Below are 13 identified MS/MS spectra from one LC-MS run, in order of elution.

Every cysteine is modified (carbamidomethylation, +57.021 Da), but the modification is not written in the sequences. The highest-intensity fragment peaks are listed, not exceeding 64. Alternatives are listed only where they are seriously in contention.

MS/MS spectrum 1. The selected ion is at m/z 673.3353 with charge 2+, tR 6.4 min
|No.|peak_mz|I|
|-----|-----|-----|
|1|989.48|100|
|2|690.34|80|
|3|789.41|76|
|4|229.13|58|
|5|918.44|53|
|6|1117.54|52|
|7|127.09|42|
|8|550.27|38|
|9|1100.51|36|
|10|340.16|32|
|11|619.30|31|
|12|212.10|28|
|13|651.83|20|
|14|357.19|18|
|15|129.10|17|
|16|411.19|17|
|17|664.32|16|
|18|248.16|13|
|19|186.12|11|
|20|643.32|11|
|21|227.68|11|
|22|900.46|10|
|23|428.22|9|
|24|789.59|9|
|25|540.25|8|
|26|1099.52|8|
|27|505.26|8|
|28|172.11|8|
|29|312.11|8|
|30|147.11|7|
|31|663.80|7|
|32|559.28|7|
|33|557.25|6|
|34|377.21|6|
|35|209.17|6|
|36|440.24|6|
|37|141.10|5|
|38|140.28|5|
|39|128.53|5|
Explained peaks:
147.11 y1 +K
248.16 y2 +T
377.21 y3 +E
505.26 y4 +Q
619.30 y5 +N
690.34 y6 +A
789.41 y7 +V
918.44 y8 +E
989.48 y9 +A
1117.54 y10 +Q
559.28 y10++
229.13 b2 +GK[+43.0058]
357.19 b3 +Q
428.22 b4 +A
129.10 y1-H2O
900.46 y8-H2O
1099.52 y10-H2O
1100.51 y10-NH3
550.27 y10-H2O++
212.10 b2-NH3
340.16 b3-NH3
411.19 b4-NH3
540.25 b5-NH3
Likeliest peptide: GK[+43.0058]QAEVANQETK
Confidence: 0.90
Other candidates: nothing close
Elemental formula: C54H92N18O22 | Monoisotopic mass: 1344.6634 Da | Precursor error: -5.4 ppm | Backbone bonds with an ion: 10 of 11 | Neutral mass: 1344.656 Da | Residues the ladder does not order: G1-K2

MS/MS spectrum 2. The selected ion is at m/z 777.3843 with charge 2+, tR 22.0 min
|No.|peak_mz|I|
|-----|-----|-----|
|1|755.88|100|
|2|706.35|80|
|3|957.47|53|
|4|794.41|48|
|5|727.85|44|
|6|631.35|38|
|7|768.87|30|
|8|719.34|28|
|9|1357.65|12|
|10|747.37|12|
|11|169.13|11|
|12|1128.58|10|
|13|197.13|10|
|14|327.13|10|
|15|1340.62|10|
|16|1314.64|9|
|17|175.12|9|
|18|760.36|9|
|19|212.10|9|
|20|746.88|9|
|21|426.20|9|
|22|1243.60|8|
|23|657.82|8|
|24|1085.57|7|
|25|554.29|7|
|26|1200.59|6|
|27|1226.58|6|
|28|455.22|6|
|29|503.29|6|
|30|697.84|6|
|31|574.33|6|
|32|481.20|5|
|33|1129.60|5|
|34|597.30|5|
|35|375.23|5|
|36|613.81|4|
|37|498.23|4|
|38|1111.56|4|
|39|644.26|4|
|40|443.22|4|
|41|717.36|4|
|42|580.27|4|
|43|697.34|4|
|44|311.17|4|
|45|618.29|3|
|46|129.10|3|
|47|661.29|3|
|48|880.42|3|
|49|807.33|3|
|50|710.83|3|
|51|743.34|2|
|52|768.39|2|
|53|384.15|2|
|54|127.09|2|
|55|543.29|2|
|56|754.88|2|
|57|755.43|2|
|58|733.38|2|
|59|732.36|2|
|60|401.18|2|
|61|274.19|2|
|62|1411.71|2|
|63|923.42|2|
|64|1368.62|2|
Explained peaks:
175.12 y1 +R
274.19 y2 +V
375.23 y3 +T
503.29 y4 +Q
574.33 y5 +A
631.35 y6 +G
794.41 y7 +Y
957.47 y8 +Y
1128.58 y9 +K[+43.0058]
1243.60 y10 +D
1357.65 y11 +N
727.85 y12++ +P
197.13 b2 +VP
311.17 b3 +N
426.20 b4 +D
597.30 b5 +K[+43.0058]
760.36 b6 +Y
923.42 b7 +Y
1111.56 y9-NH3
1226.58 y10-NH3
1340.62 y11-NH3
719.34 y12-NH3++
580.27 b5-NH3
743.34 b6-NH3
169.13 a2
732.36 a6
768.87 p-NH3++
212.10 int(PN)
327.13 int(PND)
384.15 int(YYG)
401.18 int(NDK[+43.0058])
498.23 int(K[+43.0058]YY)
661.29 int(PNDK[+43.0058]Y)
Likeliest peptide: VPNDK[+43.0058]YYGAQTVR
Confidence: 0.90
Other candidates: nothing close
Elemental formula: C68H104N20O22 | Monoisotopic mass: 1552.7634 Da | Precursor error: -6.0 ppm | Backbone bonds with an ion: 12 of 12 | Neutral mass: 1552.754 Da | Residues the ladder does not order: none

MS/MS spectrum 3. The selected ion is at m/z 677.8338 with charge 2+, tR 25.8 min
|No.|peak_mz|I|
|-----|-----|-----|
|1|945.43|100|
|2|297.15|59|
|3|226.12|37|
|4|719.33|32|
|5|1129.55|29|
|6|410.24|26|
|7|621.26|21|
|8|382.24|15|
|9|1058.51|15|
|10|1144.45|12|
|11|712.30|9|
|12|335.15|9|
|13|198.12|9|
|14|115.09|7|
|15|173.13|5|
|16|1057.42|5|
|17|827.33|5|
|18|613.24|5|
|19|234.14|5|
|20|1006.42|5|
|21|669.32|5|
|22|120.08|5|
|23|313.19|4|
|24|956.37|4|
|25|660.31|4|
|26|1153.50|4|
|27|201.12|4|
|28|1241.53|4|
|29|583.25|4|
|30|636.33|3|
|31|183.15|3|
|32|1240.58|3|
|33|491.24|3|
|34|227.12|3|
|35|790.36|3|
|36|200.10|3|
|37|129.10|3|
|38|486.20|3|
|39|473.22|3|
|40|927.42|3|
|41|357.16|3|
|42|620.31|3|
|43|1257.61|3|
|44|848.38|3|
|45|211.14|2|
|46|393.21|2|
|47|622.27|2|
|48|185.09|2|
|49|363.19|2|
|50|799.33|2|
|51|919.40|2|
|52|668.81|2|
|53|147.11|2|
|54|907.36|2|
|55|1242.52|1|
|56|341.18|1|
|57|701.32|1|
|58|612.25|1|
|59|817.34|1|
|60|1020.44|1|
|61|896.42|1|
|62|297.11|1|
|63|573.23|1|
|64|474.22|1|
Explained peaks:
147.11 y1 +K
234.14 y2 +S
363.19 y3 +E
491.24 y4 +Q
719.33 y6 +PM
848.38 y7 +E
945.43 y8 +P
473.22 y8++
1058.51 y9 +L
1129.55 y10 +A
1257.61 y11 +Q
226.12 b2 +PQ
297.15 b3 +A
410.24 b4 +L
636.33 b6 +PE
129.10 y1-H2O
474.22 y4-NH3
701.32 y6-H2O
927.42 y8-H2O
1240.58 y11-NH3
620.31 y11-H2O++
393.21 b4-NH3
198.12 a2
382.24 a4
669.32 p-NH3++
183.15 int(LP-CO)
200.10 int(QA)
211.14 int(LP)
313.19 int(QAL)
357.16 int(PMQ)
486.20 int(EPMQ)
573.23 int(PMQES)
583.25 int(PEPMQ)
712.30 int(PEPMQE)
Likeliest peptide: PQALPEPMQESK
Confidence: 0.99
Other candidates: nothing close
Elemental formula: C58H95N15O20S | Monoisotopic mass: 1353.6599 Da | Precursor error: -5.0 ppm | Backbone bonds with an ion: 10 of 11 | Neutral mass: 1353.653 Da | Residues the ladder does not order: P7-M8

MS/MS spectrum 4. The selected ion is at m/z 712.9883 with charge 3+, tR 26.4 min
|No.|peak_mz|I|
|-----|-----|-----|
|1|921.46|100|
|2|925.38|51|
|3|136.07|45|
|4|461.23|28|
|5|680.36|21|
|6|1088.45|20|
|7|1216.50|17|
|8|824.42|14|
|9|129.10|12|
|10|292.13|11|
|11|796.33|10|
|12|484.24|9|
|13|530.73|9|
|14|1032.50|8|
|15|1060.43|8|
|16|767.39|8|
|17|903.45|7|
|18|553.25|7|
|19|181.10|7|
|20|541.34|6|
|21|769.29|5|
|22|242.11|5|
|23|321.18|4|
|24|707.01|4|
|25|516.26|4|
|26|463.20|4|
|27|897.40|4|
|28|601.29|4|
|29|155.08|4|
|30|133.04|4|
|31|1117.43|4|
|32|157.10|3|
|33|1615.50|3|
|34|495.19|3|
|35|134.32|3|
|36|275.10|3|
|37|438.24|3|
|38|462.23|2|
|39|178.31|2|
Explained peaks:
321.18 y3 +SSK
484.24 y4 +Y
680.36 y6 +PV
767.39 y7 +S
824.42 y8 +G
921.46 y9 +P
461.23 y9++
157.10 b2 +GV
553.25 b5 +CVH
796.33 b8 +GN[+0.9840]A
925.38 b9 +E
463.20 b9++
1088.45 b10 +Y
1216.50 b11 +Q
903.45 y9-H2O
1032.50 y10-NH3
516.26 y10-H2O++
129.10 a2
155.08 int(PG)
242.11 int(PGS)
292.13 int(YQ)
601.29 int(PGSPVY)
133.04 Imm-C(cam)
136.07 Imm-Y
Likeliest peptide: GVCVHGN[+0.9840]AEYQPGSPVYSSK
Confidence: 0.95
Other candidates: nothing close
Elemental formula: C92H137N25O32S | Monoisotopic mass: 2135.9582 Da | Precursor error: -7.1 ppm | Backbone bonds with an ion: 11 of 19 | Neutral mass: 2135.943 Da | Residues the ladder does not order: G1-V2, C3-H5, G6-A8, P15-V16, S18-K20

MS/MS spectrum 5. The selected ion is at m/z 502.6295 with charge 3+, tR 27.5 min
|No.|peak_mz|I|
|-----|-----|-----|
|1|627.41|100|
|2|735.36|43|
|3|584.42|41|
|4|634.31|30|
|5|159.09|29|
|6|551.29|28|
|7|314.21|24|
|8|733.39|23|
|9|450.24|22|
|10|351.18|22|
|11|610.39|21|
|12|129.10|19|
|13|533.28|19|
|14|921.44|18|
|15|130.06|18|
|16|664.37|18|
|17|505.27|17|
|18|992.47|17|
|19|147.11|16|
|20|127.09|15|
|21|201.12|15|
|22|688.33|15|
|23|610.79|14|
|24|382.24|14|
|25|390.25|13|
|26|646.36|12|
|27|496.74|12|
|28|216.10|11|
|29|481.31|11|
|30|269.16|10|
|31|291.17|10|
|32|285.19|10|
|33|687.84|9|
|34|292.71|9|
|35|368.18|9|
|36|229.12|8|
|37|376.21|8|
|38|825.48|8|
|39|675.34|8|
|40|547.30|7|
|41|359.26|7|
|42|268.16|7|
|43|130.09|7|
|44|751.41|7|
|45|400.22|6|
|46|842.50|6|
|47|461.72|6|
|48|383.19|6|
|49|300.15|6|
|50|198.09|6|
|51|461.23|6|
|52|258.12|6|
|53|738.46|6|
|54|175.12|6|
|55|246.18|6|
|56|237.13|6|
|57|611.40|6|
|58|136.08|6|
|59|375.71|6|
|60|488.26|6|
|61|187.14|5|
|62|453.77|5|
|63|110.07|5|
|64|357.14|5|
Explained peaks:
147.11 y1 +K
246.18 y2 +V
359.26 y3 +I
627.41 y5 +PK[+43.0058]
314.21 y5++
842.50 y7 +SQ
351.18 b3 +VNH
450.24 b4 +V
551.29 b5 +T
664.37 b6 +L
751.41 b7 +S
376.21 b7++
129.10 y1-H2O
130.09 y1-NH3
610.39 y5-NH3
738.46 y6-NH3
825.48 y7-NH3
533.28 b5-H2O
646.36 b6-H2O
733.39 b7-H2O
198.09 int(SQ-H2O)
201.12 int(VT)
216.10 int(SQ)
237.13 int(HV)
269.16 int(PK[+43.0058])
285.19 int(K[+43.0058]I)
382.24 int(PK[+43.0058]I)
481.31 int(PK[+43.0058]IV)
110.07 Imm-H
Likeliest peptide: VNHVTLSQPK[+43.0058]IVK
Confidence: 0.90
Other candidates: nothing close
Elemental formula: C67H116N20O19 | Monoisotopic mass: 1504.8726 Da | Precursor error: -3.9 ppm | Backbone bonds with an ion: 9 of 12 | Neutral mass: 1504.867 Da | Residues the ladder does not order: V1-H3, P9-K10

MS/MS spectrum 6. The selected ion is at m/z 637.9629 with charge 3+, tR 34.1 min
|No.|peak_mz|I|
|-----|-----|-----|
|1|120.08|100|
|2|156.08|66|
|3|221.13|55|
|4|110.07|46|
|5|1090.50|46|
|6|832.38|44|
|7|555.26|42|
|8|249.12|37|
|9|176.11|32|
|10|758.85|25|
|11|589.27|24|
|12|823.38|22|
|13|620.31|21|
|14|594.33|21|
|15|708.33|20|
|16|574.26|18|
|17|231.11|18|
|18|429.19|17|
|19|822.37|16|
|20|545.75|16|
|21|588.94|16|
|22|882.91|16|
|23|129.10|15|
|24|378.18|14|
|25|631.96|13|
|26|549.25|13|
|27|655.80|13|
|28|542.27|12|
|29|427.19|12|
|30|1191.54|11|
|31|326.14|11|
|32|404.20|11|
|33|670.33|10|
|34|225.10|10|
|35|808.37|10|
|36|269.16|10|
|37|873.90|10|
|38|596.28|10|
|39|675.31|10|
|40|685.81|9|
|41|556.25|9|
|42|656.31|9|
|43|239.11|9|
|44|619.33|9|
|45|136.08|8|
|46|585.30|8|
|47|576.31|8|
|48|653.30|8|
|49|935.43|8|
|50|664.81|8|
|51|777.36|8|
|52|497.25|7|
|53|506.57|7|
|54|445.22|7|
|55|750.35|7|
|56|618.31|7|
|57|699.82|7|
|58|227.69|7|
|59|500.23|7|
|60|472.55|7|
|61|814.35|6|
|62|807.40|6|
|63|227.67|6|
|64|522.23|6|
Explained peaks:
156.08 y1 +H
269.16 y2 +L
429.19 y3 +C
542.27 y4 +I
670.33 y5 +Q
807.40 y6 +H
404.20 y6++
1090.50 y9 +PGE
545.75 y9++
1191.54 y10 +T
596.28 y10++
664.81 y11++ +H
708.33 y12++ +S
758.85 y13++ +T
832.38 y14++ +F
555.26 y14+++
882.91 y15++ +T
588.94 y15+++
249.12 b2 +FT
497.25 b4 +FT
822.37 b7 +SHT
685.81 b12++
653.30 y5-NH3
655.80 y11-H2O++
699.82 y12-NH3++
750.35 y13-NH3++
823.38 y14-H2O++
873.90 y15-H2O++
231.11 b2-H2O
378.18 b3-H2O
221.13 a2
631.96 p-H2O+++
225.10 int(SH)
239.11 int(HT)
326.14 int(TSH)
427.19 int(TSHT)
110.07 Imm-H
120.08 Imm-F
589.27 y15+++ M+1
Likeliest peptide: FTFTSHTPGEHQICLH
Confidence: 0.99
Other candidates: nothing close
Elemental formula: C85H122N24O25S | Monoisotopic mass: 1910.8734 Da | Precursor error: -3.4 ppm | Backbone bonds with an ion: 13 of 15 | Neutral mass: 1910.867 Da | Residues the ladder does not order: P8-E10

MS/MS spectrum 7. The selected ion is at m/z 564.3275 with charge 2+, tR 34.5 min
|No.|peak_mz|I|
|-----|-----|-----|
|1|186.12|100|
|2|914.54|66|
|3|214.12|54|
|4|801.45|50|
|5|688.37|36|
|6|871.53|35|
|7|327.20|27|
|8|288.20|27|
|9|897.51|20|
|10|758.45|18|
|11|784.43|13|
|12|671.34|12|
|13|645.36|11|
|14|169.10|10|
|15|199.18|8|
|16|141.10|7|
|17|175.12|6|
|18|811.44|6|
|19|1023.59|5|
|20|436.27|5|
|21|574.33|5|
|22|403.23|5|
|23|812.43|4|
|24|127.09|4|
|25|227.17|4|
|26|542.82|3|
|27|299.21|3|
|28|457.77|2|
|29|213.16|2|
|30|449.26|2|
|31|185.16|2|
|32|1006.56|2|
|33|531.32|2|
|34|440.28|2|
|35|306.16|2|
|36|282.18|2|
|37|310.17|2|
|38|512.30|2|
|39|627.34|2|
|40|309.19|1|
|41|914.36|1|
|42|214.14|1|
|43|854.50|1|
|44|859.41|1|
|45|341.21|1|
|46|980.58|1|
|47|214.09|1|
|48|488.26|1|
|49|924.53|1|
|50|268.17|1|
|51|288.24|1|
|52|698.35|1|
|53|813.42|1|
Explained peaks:
175.12 y1 +R
288.20 y2 +I
403.23 y3 +D
574.33 y4 +K[+43.0058]
688.37 y5 +N
801.45 y6 +I
914.54 y7 +L
457.77 y7++
214.12 b2 +NV
327.20 b3 +L
440.28 b4 +I
671.34 y5-NH3
784.43 y6-NH3
897.51 y7-NH3
449.26 y7-NH3++
309.19 b3-H2O
310.17 b3-NH3
186.12 a2
299.21 a3
185.16 int(VL-CO)
199.18 int(LI-CO)
213.16 int(VL)
227.17 int(LI)
Likeliest peptide: NVLINK[+43.0058]DIR
Confidence: 0.90
Other candidates: nothing close
Elemental formula: C48H86N16O15 | Monoisotopic mass: 1126.6459 Da | Precursor error: -4.8 ppm | Backbone bonds with an ion: 7 of 8 | Neutral mass: 1126.640 Da | Residues the ladder does not order: N1-V2

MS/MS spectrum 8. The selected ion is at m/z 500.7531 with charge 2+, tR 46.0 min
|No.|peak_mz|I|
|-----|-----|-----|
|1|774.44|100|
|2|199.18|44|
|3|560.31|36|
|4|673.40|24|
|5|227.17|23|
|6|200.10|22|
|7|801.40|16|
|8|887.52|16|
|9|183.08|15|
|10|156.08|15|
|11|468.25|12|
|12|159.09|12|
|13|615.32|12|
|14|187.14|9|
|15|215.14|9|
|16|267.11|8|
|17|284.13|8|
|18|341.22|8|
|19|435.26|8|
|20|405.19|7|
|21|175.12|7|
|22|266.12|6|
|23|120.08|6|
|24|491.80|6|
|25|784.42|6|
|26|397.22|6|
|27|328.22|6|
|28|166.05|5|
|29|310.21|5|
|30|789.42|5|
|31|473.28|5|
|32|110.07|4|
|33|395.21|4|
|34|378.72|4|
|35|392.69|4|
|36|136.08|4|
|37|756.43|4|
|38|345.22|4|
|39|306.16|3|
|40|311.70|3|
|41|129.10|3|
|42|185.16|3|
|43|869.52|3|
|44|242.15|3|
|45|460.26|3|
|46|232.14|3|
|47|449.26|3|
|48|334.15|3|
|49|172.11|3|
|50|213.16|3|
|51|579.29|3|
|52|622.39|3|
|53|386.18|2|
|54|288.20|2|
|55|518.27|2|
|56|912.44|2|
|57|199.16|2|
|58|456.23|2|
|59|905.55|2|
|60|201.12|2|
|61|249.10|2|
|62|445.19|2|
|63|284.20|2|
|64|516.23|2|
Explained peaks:
156.08 y1 +H
284.13 y2 +Q
397.22 y3 +I
468.25 y4 +A
615.32 y5 +F
801.40 y6 +W
200.10 b2 +AQ
386.18 b3 +W
266.12 y2-H2O
267.11 y2-NH3
392.69 y6-NH3++
912.44 y7-NH3
183.08 b2-NH3
516.23 b4-NH3
172.11 a2
405.19 int(WFA)
460.26 int(FAIQ)
518.27 int(WFAI)
110.07 Imm-H
120.08 Imm-F
159.09 Imm-W
Likeliest peptide: AQWFAIQH
Confidence: 0.99
Other candidates: nothing close
Elemental formula: C48H65N13O11 | Monoisotopic mass: 999.4926 Da | Precursor error: -1.0 ppm | Backbone bonds with an ion: 6 of 7 | Neutral mass: 999.492 Da | Residues the ladder does not order: A1-Q2

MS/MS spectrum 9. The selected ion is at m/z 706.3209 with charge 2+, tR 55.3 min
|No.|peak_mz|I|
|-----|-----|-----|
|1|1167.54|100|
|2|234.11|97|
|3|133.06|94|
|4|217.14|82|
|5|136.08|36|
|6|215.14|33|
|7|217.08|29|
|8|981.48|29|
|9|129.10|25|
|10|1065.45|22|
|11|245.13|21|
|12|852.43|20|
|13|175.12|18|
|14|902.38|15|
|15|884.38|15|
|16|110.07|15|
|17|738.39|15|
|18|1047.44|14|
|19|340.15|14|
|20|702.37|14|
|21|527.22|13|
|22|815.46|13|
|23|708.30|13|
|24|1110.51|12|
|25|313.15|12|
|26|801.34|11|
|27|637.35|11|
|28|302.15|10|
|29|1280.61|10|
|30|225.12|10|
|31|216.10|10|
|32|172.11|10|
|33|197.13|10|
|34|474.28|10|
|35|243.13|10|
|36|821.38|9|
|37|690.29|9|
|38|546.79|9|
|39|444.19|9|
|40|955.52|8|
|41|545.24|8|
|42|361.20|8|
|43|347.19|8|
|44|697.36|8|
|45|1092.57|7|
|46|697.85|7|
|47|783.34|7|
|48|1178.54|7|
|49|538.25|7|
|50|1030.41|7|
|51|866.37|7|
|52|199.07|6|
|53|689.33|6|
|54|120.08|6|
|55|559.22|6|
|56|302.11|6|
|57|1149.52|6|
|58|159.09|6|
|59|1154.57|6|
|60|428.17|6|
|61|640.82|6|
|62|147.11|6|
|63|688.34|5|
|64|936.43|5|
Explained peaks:
133.06 y1 +N
234.11 y2 +T
347.19 y3 +I
243.13 b2 +EL
801.34 b7
902.38 b8 +T
1065.45 b9 +Y
1178.54 b10 +I
216.10 y2-H2O
217.08 y2-NH3
225.12 b2-H2O
340.15 b3-H2O
538.25 b5-H2O
884.38 b8-H2O
1047.44 b9-H2O
215.14 a2
313.15 int(PTN)
428.17 int(DPTN)
444.19 int(PTNM)
545.24 int(PTNMT)
708.30 int(PTNMTY)
136.08 Imm-Y
Likeliest peptide: ELDPTNMTYITN
Confidence: 0.99
Other candidates: nothing close
Elemental formula: C60H94N14O23S | Monoisotopic mass: 1410.6337 Da | Precursor error: -4.6 ppm | Backbone bonds with an ion: 6 of 11 | Neutral mass: 1410.627 Da | Residues the ladder does not order: E1-L2, D3-M7

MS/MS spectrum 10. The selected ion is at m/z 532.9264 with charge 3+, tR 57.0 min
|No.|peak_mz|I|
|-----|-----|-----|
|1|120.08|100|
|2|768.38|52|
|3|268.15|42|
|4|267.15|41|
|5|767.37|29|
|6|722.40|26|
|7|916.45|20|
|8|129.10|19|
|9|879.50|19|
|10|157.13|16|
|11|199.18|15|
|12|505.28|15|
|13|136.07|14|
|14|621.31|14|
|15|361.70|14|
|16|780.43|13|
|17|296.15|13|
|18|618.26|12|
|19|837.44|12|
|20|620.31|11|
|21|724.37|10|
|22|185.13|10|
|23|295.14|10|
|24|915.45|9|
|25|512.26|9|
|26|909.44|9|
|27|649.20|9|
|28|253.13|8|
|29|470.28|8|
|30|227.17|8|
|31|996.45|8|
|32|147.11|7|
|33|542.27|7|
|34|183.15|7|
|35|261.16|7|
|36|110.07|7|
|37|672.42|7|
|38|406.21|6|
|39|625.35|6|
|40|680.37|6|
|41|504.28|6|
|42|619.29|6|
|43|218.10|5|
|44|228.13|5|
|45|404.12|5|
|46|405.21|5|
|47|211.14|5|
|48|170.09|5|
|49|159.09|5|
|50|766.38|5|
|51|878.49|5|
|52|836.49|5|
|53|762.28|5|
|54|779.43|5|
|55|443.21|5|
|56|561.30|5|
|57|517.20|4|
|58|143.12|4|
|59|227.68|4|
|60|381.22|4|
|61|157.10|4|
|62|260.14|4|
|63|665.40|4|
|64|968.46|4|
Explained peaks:
253.13 y2 +PH
381.22 y3 +K
512.26 y4 +M
625.35 y5 +I
722.40 y6 +P
361.70 y6++
649.20 b5
762.28 b6 +L
218.10 a2
110.07 Imm-H
Likeliest peptide: NMCNELLPIMKPH
Confidence: 0.90
Other candidates: nothing close
Elemental formula: C68H113N19O19S3 | Monoisotopic mass: 1595.7622 Da | Precursor error: -3.0 ppm | Backbone bonds with an ion: 7 of 12 | Neutral mass: 1595.757 Da | Residues the ladder does not order: N1-E5, P12-H13

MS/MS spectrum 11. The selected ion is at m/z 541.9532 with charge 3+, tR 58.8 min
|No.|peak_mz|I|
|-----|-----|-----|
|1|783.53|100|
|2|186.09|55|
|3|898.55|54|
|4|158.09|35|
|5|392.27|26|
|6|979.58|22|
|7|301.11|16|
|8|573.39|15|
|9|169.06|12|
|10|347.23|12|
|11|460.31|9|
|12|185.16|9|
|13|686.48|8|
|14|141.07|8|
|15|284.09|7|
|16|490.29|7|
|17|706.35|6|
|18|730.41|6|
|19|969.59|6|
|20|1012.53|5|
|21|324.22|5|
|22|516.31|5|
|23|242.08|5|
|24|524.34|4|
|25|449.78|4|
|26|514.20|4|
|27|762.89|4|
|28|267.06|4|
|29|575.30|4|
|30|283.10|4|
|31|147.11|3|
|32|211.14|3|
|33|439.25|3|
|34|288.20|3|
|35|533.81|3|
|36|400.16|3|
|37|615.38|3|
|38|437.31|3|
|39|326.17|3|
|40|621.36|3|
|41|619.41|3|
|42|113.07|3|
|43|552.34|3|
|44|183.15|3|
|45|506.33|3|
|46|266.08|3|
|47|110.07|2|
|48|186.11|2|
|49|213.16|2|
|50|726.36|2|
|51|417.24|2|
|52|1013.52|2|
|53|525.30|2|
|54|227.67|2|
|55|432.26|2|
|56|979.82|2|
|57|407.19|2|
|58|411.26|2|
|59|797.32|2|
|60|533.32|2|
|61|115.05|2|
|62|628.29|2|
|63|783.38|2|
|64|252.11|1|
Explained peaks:
288.20 y2 +IR
417.24 y3 +E
516.31 y4 +V
615.38 y5 +V
730.41 y6 +D
1012.53 y9 +NPA
575.30 y10++ +H
706.35 y12++ +DF
762.89 y13++ +I
213.16 b2 +VI
726.36 b6
158.09 y1-NH3
185.16 a2
110.07 Imm-H
Likeliest peptide: VIDFHNPADVVEIR
Confidence: 0.99
Other candidates: nothing close
Elemental formula: C73H114N20O22 | Monoisotopic mass: 1622.8417 Da | Precursor error: -2.4 ppm | Backbone bonds with an ion: 10 of 13 | Neutral mass: 1622.838 Da | Residues the ladder does not order: D3-F4, P7-A8, I13-R14

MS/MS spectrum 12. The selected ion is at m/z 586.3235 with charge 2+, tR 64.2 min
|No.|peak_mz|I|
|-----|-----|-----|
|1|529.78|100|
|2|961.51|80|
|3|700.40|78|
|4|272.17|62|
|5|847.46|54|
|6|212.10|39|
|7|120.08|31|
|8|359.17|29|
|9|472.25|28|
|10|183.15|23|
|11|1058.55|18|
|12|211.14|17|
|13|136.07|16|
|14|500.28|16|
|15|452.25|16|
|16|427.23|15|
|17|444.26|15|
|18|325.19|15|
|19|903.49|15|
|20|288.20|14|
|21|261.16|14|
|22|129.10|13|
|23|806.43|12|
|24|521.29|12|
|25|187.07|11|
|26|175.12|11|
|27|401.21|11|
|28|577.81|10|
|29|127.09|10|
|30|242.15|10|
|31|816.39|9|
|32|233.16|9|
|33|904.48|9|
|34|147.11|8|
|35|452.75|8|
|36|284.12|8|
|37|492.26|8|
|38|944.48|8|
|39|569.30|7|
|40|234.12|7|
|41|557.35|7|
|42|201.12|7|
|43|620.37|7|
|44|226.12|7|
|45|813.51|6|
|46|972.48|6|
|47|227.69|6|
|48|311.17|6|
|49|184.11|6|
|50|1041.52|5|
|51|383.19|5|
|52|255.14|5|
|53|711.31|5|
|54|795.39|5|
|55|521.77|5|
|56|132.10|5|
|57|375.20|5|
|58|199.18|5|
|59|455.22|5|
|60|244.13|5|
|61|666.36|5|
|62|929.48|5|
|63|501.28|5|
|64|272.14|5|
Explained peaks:
175.12 y1 +R
272.17 y2 +P
401.21 y3 +E
500.28 y4 +V
700.40 y6 +LS
847.46 y7 +F
961.51 y8 +N
1058.55 y9 +P
529.78 y9++
211.14 b2 +LP
325.19 b3 +N
472.25 b4 +F
255.14 y2-NH3
569.30 y5-H2O
944.48 y8-NH3
1041.52 y9-NH3
455.22 b4-NH3
183.15 a2
444.26 a4
577.81 p-NH3++
184.11 int(PN-CO)
201.12 int(LS)
212.10 int(PN)
233.16 int(FL-CO)
261.16 int(FL)
359.17 int(PNF)
120.08 Imm-F
Likeliest peptide: LPNFLSVEPR
Confidence: 0.99
Other candidates: nothing close
Elemental formula: C54H86N14O15 | Monoisotopic mass: 1170.6397 Da | Precursor error: -6.2 ppm | Backbone bonds with an ion: 8 of 9 | Neutral mass: 1170.632 Da | Residues the ladder does not order: L5-S6

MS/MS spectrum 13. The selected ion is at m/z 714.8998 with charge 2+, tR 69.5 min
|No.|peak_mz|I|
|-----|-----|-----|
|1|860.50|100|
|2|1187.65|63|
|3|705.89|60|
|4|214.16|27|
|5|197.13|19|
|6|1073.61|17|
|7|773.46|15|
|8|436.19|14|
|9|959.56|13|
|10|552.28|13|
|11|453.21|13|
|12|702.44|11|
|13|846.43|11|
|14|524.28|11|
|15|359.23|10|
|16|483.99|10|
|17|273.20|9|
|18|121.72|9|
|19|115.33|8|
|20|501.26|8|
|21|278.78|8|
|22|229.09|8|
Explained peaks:
359.23 y3 +LAR
702.44 y6 +MLV
773.46 y7 +A
860.50 y8 +S
959.56 y9 +V
1073.61 y10 +N
1187.65 y11 +N
453.21 b4-NH3
552.28 b5-NH3
214.16 a2
705.89 p-H2O++
Likeliest peptide: QINNVSAMLVLAR
Confidence: 0.99
Other candidates: nothing close
Elemental formula: C61H109N19O18S | Monoisotopic mass: 1427.7919 Da | Precursor error: -4.8 ppm | Backbone bonds with an ion: 7 of 12 | Neutral mass: 1427.785 Da | Residues the ladder does not order: Q1-I2, M8-V10, L11-R13

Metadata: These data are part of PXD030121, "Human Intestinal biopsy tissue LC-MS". Sample from Homo sapiens. Sample conditions: material: colon biopsy tissue; clinical group: severe ulcerative colitis; treatment: none (no infliximab history). For digestion, trypsin was used. Fragmentation was carried out by HCD, with Orbitrap Exploris 480 as the instrument.